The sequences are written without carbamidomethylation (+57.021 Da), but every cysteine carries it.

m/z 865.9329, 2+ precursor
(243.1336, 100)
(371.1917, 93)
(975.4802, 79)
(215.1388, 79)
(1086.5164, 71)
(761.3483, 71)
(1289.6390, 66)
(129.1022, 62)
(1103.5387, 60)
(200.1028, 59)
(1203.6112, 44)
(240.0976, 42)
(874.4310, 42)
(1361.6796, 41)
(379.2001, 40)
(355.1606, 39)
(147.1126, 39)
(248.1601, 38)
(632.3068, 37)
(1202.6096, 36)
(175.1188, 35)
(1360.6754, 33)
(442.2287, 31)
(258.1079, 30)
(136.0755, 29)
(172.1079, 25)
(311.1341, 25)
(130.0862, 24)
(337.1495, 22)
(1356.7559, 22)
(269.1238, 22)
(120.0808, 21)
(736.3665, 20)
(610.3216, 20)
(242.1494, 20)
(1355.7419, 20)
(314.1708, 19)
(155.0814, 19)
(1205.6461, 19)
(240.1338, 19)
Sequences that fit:
* LEQASVQTIEN(-17.03)GVMTK, favoured
Measured neutral mass: 1729.851 Da
Assigned peaks: 129.1022 is y1-H2O | 130.0862 is y1-NH3 | 147.1126 is y1 | 172.1079 is internal QA-CO | 200.1028 is internal QA | 215.1388 is a2 | 240.0976 is internal EQ-H2O | 243.1336 is b2 | 248.1601 is y2 | 258.1079 is internal EQ | 371.1917 is b3 | 379.2001 is y3 | 442.2287 is b4 | 610.3216 is b6-H2O | 632.3068 is y6 | 761.3483 is y7 | 874.4310 is y8 | 975.4802 is y9 | 1086.5164 is y10-NH3 | 1103.5387 is y10 | 1202.6096 is y11 | 1203.6112 is y11 iso1 | 1289.6390 is y12 | 1360.6754 is y13 | 1361.6796 is y13 iso1

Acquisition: Cells separated from substrate by centrifugation, bead-beating lysis, SDS-PAGE with each lane cut into 16 slices, in-gel trypsin digestion, C18 desalting; nanoLC-MS/MS on Q Exactive, 90 min gradient, data-dependent top-10, label-free quantification. Digested with trypsin. Tandem mass spectra were obtained on Q Exactive by means of HCD fragmentation.